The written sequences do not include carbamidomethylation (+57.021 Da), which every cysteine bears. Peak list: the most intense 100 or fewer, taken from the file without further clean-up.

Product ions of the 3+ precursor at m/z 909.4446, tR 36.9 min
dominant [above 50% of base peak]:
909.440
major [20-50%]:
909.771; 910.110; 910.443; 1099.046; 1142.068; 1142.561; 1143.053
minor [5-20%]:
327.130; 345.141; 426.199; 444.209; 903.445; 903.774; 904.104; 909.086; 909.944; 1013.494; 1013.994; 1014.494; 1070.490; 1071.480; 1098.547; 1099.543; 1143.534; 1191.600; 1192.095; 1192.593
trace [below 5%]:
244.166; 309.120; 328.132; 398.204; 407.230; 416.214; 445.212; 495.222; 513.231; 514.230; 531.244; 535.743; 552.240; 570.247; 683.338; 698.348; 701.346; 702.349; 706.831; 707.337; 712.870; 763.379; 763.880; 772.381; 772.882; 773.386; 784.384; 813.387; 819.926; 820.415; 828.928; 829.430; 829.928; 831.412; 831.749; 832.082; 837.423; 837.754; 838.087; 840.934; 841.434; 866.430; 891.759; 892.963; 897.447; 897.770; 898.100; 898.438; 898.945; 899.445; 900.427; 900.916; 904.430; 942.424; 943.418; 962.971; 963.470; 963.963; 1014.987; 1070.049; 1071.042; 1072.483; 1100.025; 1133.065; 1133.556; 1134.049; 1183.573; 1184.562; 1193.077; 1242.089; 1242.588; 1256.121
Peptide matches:
1. ESQVSGLTEDQQKLIQEDYQYPK	99%
Modified residues: none; Monoisotopic mass: 2725.3083 Da; Explained intensity: 86%; Order taken from the database: E9-D10, K13-L14, Y19-Q20, P22-K23
Peak assignments:
- 244.166: y(2)
- 327.130: b(3)-H2O
- 328.132: b(3)-H2O iso1
- 345.141: b(3)
- 407.230: y(3)
- 416.214: a(4)
- 426.199: b(4)-H2O
- 444.209: b(4)
- 445.212: b(4) iso1
- 513.231: b(5)-H2O
- 514.230: b(5)-H2O iso1
- 531.244: b(5)
- 535.743: y(8)^2
- 570.247: b(6)-H2O
- 683.338: b(7)-H2O
- 698.348: y(5)
- 701.346: b(7)
- 702.349: b(7) iso1
- 706.831: b(13)-H2O^2
- 707.337: b(13)-NH3^2
- 712.870: y(11)^2
- 763.379: b(14)-H2O^2
- 763.880: b(14)-H2O^2 iso1
- 772.381: b(14)^2
- 772.882: b(14)^2 iso1
- 773.386: b(14)^2 iso2
- 784.384: b(8)-H2O
- 813.387: y(6)
- 819.926: b(15)-H2O^2
- 820.415: b(15)-NH3^2
- 828.928: b(15)^2
- 829.430: b(15)^2 iso1
- 829.928: b(15)^2 iso2
- 837.423: y(21)^3
- 837.754: y(21)^3 iso1
- 838.087: y(21)^3 iso2
- 840.934: y(13)^2
- 841.434: y(13)^2 iso1
- 866.430: y(22)^3
- 892.963: b(16)^2
- 903.445: prec-H2O^3
- 903.774: prec-H2O^3 iso1
- 904.104: prec-H2O^3 iso2
- 909.440: prec^3
- 909.771: prec^3 iso1
- 910.110: prec^3 iso2
- 910.443: prec^3 iso3
- 942.424: y(7)
- 962.971: y(15)^2
- 963.470: y(15)^2 iso1
- 1013.494: y(16)^2
- 1013.994: y(16)^2 iso1
- 1014.494: y(16)^2 iso2
- 1014.987: y(16)^2 iso3
- 1070.049: y(17)^2
- 1070.490: y(8)
- 1098.547: y(18)^2
- 1099.046: y(18)^2 iso1
- 1099.543: y(18)^2 iso2
- 1133.065: y(19)-H2O^2
- 1142.068: y(19)^2
- 1142.561: y(19)^2 iso1
- 1143.053: y(19)^2 iso2
- 1183.573: y(9)
- 1191.600: y(20)^2
- 1192.095: y(20)^2 iso1
- 1192.593: y(20)^2 iso2
- 1242.089: b(21)^2
- 1242.588: b(21)^2 iso1

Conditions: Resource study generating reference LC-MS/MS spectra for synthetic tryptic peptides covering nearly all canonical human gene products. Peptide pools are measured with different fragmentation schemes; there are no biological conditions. Sample details: run type: standard. The experiment used HCD for fragmentation. Source: synthetic peptides.